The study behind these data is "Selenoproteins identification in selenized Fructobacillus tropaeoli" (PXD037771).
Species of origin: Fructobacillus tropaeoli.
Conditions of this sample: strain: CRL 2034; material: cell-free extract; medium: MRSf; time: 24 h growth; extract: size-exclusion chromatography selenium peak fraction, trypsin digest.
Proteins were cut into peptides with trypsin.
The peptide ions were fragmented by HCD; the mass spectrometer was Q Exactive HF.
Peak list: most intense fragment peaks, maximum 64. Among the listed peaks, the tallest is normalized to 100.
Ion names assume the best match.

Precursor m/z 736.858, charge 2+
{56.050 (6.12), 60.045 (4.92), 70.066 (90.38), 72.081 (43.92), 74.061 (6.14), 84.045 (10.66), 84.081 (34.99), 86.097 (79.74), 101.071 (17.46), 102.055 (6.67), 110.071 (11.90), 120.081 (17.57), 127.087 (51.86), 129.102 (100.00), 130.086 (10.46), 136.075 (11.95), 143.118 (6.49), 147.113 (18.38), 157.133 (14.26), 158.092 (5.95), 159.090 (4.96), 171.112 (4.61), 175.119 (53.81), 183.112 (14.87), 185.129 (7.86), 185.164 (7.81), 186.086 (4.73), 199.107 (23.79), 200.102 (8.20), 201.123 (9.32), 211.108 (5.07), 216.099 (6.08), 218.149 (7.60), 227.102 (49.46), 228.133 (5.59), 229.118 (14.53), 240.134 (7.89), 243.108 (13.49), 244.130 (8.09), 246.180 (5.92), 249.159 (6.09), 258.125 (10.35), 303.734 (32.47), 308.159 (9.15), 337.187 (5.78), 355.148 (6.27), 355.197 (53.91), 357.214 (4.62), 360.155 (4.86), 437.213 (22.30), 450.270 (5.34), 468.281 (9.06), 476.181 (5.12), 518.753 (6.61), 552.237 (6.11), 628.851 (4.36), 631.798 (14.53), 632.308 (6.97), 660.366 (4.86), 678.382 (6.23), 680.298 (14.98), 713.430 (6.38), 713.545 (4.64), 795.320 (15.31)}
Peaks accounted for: 70.066 [immonium P] | 72.081 [immonium V] | 84.045 [a1] | 84.081 [immonium K-NH3] | 86.097 [immonium L/I] | 101.071 [immonium Q] | 102.055 [immonium E] | 120.081 [immonium F] | 158.092 [y1-NH3] | 175.119 [y1] | 183.112 [a2] | 211.108 [b2] | 308.159 [b3] | 337.187 [internal-PEK-H2O] | 355.197 [internal-PEK] | 357.214 [internal-KLD] | 437.213 [y3] | 468.281 [internal-PEKL] | 518.753 [b9++] | 552.237 [y4] | 631.798 [y10++] | 660.366 [b6-H2O] | 678.382 [b6] | 680.298 [y5] | 795.320 [y6]
Leading candidate: (-17.03)-QVPEKLDQDFDR - firm, 99%
PTMs: cyclisation to pyroglutamate on the N-terminus
Backbone bonds with an ion: 7 of 11
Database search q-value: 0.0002
Protein: 16S rRNA (cytosine(967)-C(5))-methyltransferase (FTRO_0012820, A0A3F3GX29)
Location: 318-329
Protein's organism: Fructobacillus tropaeoli
Neutral mass: 1471.701 Da
Residues whose order the peaks leave open: Q1-V2, E4-L6, F10-D11